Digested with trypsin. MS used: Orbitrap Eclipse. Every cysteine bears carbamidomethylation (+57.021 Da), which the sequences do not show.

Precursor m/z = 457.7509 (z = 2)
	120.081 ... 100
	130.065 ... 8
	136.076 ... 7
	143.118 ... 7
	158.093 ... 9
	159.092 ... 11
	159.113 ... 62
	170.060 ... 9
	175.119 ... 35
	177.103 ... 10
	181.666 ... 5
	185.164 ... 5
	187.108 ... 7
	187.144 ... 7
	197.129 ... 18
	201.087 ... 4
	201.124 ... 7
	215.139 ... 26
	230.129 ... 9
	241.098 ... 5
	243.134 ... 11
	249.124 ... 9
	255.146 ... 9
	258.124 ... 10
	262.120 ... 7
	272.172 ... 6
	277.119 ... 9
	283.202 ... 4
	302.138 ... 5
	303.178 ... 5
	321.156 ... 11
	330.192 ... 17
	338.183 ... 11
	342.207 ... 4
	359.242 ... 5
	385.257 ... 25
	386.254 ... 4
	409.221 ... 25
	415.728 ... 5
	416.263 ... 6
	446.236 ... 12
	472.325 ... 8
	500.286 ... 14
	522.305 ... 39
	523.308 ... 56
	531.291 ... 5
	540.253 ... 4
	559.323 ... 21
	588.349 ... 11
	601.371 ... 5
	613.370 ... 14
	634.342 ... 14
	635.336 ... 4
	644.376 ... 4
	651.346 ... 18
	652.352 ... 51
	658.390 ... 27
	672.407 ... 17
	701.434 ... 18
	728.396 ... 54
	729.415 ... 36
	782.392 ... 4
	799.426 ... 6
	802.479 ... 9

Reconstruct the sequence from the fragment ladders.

Precursor m/z = 457.7509, charge = 2+, neutral mass = 913.487 Da.

The y series is read from the C-terminus and starts from water plus a proton (19.018):
y1 175.119: +156.101 = R
y2 272.172: +97.053 = P
y3 385.257: +113.085 = L/I
y4 500.286: +115.029 = D
y5 613.370: +113.084 = L/I
y6 728.396: +115.026 = D
From the last y ion up to MH+: 186.10 = a gap that fits W, or S + V (order open)

b ions read from the N-terminal end; the starting point is a proton (1.007):
b2 187.108: +186.101 = a gap that fits S + V (order open)
b3 302.138: +115.030 = D

Result: [gap 186.101]DLDLPR, incomplete where a mass is shown. L = Leu or Ile.

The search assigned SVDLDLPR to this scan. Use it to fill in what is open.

SV accounts for the 186.101 gap (calc. 186.100).
Whole peptide: calculated 913.487 Da, measured 913.487.

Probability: 99%
Ion assignments:
ion	m/z
y1-NH3	158.093
a2	159.113
y1	175.119
b2	187.108
y2-NH3	255.146
y2	272.172
b3	302.138
y3	385.257
y4	500.286
y5	613.370
y6	728.396
Probably co-isolated: GGFELAYR, 2+, precursor 456.73. Ions: b3 262.120, y2 338.183, y3 409.221, y4 522.305, y5 651.346